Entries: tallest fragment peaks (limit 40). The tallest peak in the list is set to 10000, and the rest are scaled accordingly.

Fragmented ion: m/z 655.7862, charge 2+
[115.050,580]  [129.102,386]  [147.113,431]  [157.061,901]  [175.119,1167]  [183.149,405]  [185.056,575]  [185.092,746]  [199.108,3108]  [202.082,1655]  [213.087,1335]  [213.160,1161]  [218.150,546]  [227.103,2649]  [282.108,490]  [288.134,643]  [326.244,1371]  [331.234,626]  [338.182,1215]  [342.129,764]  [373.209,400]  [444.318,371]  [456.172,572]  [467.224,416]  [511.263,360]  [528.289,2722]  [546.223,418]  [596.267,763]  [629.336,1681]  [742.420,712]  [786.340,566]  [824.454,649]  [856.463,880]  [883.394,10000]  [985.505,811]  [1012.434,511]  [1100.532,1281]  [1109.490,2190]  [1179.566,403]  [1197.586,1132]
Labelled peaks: y1 at 175.119, b2-NH3 at 185.056, int. PE-CO at 199.108, b2 at 202.082, int. PE at 227.103, b3-NH3 at 282.108, int. PW(kyn) at 288.134, y2 at 338.182, y3 at 467.224, int. EPW(kyn)E at 546.223, y4 at 596.267, y5 at 786.340, y6 at 883.394, y7 at 1012.434, y8 at 1109.490
Rank 1: SNPEPW(kyn)EEYR
P(correct): 90%
Formula: C57H79N15O21; Calculated mass: 1309.5575 Da; Error: +0.3 ppm; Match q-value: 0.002; Observed mass: 1309.558 Da

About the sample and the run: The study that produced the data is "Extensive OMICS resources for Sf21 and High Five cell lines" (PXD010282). Species in the dataset: Spodoptera frugiperda and Trichoplusia ni. Experimental condition: strain: Sf21; material: cells; extract: tryptic peptides, high pH reversed-phase prefractionated; method: MaxQuant Andromeda peak list, HCD FTMS. Protease used: trypsin. Fragments with a clear isotope pattern were recalculated as singly charged ions.